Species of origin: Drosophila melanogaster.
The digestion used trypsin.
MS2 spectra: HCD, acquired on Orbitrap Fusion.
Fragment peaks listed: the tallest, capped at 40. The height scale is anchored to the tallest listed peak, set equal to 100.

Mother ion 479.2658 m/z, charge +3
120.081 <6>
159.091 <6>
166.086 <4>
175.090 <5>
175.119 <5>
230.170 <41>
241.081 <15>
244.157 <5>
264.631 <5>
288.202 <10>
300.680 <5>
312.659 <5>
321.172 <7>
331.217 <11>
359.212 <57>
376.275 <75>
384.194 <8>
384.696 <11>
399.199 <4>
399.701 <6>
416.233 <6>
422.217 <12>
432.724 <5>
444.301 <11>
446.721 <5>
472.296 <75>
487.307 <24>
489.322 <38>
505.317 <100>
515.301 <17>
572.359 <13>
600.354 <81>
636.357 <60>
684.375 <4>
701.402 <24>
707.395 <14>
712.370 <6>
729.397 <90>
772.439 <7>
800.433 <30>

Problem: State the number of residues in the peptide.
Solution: 8 residues long.

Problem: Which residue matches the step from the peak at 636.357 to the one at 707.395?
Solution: Spacing 71.038 -> alanine (A), residue mass 71.037.

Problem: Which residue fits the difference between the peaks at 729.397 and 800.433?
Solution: The residue matching the gap of 71.036 is alanine (A), residue mass 71.037.

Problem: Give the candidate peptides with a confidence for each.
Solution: [+229.1629]-ELQEAMEK[+229.1629] - 99%

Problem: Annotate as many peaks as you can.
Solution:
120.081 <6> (unknown)
159.091 <6> (unknown)
166.086 <4> (unknown)
175.090 <5> (unknown)
175.119 <5> (unknown)
230.170 <41> (whole tag)
241.081 <15> (unknown)
244.157 <5> (y2-18(2+))
264.631 <5> (unknown)
288.202 <10> (unknown)
300.680 <5> (unknown)
312.659 <5> (unknown)
321.172 <7> (unknown)
331.217 <11> (a1)
359.212 <57> (b1)
376.275 <75> (y1)
384.194 <8> (unknown)
384.696 <11> (unknown)
399.199 <4> (unknown)
399.701 <6> (unknown)
416.233 <6> (unknown)
422.217 <12> (unknown)
432.724 <5> (unknown)
444.301 <11> (a2)
446.721 <5> (unknown)
472.296 <75> (b2)
487.307 <24> (y2-18)
489.322 <38> (unknown)
505.317 <100> (y2)
515.301 <17> (unknown)
572.359 <13> (a3)
600.354 <81> (b3)
636.357 <60> (y3)
684.375 <4> (unknown)
701.402 <24> (a4)
707.395 <14> (y4)
712.370 <6> (b4-17)
729.397 <90> (b4)
772.439 <7> (a5)
800.433 <30> (b5)

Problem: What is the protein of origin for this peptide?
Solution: Uncharacterized protein, isoform H (CG17926, M9NFP8), residues 2054 to 2061 (not unique: other genes encoding it, 4).